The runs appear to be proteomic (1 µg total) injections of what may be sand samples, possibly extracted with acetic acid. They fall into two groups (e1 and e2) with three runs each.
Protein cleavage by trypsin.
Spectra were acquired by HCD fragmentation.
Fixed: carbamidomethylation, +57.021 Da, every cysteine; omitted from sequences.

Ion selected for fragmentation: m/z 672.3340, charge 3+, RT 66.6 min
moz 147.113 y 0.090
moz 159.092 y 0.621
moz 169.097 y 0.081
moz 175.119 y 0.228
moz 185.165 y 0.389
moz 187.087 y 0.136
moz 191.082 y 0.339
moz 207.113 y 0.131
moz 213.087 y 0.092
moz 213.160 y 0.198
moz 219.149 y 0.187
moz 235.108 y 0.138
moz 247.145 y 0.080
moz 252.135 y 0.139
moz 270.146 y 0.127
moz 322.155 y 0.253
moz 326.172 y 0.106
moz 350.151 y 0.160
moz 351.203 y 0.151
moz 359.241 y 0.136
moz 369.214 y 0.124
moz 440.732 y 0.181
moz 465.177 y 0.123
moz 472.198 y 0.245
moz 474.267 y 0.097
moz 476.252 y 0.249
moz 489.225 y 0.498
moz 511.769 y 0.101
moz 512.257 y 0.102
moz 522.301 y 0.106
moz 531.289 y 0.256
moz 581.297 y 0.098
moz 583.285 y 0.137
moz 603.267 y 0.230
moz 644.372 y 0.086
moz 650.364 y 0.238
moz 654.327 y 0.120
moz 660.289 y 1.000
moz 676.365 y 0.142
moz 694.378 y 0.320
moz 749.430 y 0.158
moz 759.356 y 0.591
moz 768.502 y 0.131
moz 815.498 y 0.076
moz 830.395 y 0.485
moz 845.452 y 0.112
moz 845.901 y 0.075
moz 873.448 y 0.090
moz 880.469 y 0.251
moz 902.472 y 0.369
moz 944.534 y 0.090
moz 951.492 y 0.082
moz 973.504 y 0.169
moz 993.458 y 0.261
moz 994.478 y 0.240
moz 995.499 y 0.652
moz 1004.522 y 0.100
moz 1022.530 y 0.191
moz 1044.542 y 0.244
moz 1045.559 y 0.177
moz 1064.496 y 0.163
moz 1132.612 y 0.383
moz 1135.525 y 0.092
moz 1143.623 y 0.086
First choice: PATVPDLWAAYAVGNPGCR (confidence 99%)
Molecular formula: C90H135N25O26S
Calculated monoisotopic mass: 2013.9731 Da
Matched intensity: 50%
Bond coverage: 14 of 18
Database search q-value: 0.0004
Precursor neutral mass: 2013.980 Da
Order not shown by the fragments: P1-A2, P5-D6, P16-C18
Fragment matches:
y1: 175.12
y4: 489.23
y5: 603.27
y6: 660.29
y7: 759.36
y8: 830.40
y9: 993.46
y10: 1064.50
y11: 1135.53
b2: 169.10
b3: 270.15
b4: 369.21
b6: 581.30
b7: 694.38
b9: 951.49
b10: 1022.53
y4-NH3: 472.20
b3-H2O: 252.14
b4-H2O: 351.20
b7-H2O: 676.37
b10-H2O: 1004.52
internal AY-CO: 207.11
internal PD: 213.09
internal AY: 235.11
internal PDL: 326.17
internal PDLWA: 583.29
internal PDLWAA: 654.33
imm(W): 159.09